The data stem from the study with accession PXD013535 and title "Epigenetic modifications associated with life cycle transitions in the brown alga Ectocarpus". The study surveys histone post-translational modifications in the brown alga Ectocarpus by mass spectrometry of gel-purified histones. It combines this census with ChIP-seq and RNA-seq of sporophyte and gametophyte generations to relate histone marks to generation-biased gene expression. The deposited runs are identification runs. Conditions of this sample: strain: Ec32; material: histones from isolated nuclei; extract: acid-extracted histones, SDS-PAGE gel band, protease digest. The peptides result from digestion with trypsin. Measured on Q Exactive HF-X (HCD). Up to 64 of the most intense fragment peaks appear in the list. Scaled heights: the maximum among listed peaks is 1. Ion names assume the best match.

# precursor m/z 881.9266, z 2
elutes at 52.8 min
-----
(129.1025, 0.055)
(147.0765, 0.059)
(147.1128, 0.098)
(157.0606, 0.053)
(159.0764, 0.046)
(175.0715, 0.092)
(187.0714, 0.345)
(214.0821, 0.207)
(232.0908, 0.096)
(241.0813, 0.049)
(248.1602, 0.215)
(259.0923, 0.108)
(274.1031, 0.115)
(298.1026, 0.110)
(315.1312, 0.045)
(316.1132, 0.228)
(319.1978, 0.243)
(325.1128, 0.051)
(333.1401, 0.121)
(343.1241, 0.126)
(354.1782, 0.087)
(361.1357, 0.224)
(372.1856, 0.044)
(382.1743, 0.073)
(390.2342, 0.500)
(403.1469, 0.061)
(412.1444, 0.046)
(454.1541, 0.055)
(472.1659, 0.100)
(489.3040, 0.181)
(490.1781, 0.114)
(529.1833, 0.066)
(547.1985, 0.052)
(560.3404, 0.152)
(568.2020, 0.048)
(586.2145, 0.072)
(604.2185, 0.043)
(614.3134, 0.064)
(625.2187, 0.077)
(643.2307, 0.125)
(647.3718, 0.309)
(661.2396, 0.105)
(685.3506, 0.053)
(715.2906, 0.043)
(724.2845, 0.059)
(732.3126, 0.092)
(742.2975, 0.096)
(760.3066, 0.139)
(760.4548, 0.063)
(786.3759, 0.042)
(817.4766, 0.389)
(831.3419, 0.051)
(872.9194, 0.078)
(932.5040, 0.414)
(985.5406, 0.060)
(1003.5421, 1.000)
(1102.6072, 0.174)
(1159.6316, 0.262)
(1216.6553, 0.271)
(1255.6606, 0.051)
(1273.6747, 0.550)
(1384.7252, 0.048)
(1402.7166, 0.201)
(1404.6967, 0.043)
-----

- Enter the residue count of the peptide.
  20 residues long.

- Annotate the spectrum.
  129.1025 y_1-H2O; 147.0765 a_2; 147.1128 y_1; 157.0606 b_2-H2O; 159.0764 int. SA; 175.0715 b_2; 187.0714 int. GE; 214.0821 b_3-H2O; 232.0908 b_3; 241.0813 int. EE-H2O; 248.1602 y_2; 259.0923 int. EE; 274.1031 int. SGE; 298.1026 int. GEE-H2O; 316.1132 int. GEE; 319.1978 y_3; 333.1401 a_4; 343.1241 b_4-H2O; 361.1357 b_4; 390.2342 y_4; 403.1469 int. SGEE; 472.1659 b_5-H2O; 489.3040 y_5; 490.1781 b_5; 529.1833 b_6-H2O; 547.1985 b_6; 560.3404 y_6; 586.2145 b_7-H2O; 604.2185 b_7; 643.2307 b_8-H2O; 647.3718 y_7; 661.2396 b_8; 732.3126 a_9; 742.2975 b_9-H2O; 760.3066 b_9; 760.4548 y_8; 786.3759 y_18-NH3²⁺; 817.4766 y_9; 831.3419 b_10; 872.9194 precursor-H2O²⁺; 932.5040 y_10; 1003.5421 y_11; 1102.6072 y_12; 1159.6316 y_13; 1216.6553 y_14; 1255.6606 y_15-H2O; 1273.6747 y_15; 1402.7166 y_16

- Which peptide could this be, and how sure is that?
  SSGEEGGGVADGLSAVAATK
Certainty: 99%

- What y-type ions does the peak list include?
  y1, y2, y3, y4, y5, y6, y7, y8, y9, y10, y11, y12, y13, y14, y15 and y16.